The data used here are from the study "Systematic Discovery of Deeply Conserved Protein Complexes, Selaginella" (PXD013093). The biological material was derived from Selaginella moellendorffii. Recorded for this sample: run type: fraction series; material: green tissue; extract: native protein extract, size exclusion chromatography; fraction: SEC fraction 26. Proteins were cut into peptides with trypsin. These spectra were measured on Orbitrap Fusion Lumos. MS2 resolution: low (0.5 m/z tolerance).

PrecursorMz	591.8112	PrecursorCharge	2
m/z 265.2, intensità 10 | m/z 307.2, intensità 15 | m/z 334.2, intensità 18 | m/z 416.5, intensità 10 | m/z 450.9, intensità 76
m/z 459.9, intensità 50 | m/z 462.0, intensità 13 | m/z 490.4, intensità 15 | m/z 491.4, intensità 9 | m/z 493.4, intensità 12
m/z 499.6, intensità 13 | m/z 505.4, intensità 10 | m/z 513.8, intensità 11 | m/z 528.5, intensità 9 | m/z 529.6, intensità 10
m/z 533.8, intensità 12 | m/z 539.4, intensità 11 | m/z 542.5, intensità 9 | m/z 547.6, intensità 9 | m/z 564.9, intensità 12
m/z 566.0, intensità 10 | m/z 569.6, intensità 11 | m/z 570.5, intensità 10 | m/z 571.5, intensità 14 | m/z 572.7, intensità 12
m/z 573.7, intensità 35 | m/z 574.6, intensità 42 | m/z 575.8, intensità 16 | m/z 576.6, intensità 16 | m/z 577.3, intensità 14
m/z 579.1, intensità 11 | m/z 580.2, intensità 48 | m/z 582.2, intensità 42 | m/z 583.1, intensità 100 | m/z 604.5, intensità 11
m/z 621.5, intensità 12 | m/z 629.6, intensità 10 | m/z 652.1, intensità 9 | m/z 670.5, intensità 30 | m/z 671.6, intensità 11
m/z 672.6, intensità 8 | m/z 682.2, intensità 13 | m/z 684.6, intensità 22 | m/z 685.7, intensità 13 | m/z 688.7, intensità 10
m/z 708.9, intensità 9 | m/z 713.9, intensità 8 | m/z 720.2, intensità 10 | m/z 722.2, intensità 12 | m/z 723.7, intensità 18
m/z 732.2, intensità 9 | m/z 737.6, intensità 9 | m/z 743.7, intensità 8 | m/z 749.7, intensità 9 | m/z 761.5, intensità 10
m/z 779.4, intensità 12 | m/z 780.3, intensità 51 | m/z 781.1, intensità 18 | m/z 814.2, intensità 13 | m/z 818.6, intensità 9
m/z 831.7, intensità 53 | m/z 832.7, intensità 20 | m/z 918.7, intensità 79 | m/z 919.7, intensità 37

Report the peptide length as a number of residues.
A total of 10 residues.

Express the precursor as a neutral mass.
Subtract 1.00728 from the m/z and multiply the result by 2: 1181.608 Da.

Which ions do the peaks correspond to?
493.4 = y(4) | 621.5 = y(5) | 831.7 = y(7) | 918.7 = y(8) | 459.9 = y(8) 2+ | 265.2 = b(2) | 761.5 = b(7) | 334.2 = b(3)-H2O | 583.1 = parent-H2O 2+ | 832.7 = y(7) M+1 | 919.7 = y(8) M+1

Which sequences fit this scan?
YTSPLQAFQK
Assignment confidence: probable, 95%
Close rivals: none found

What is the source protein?
Fibronectin type III-like domain-containing protein (SELMODRAFT_112087, D8S994), residues 440 to 449; number of other genes with the same peptide: 1.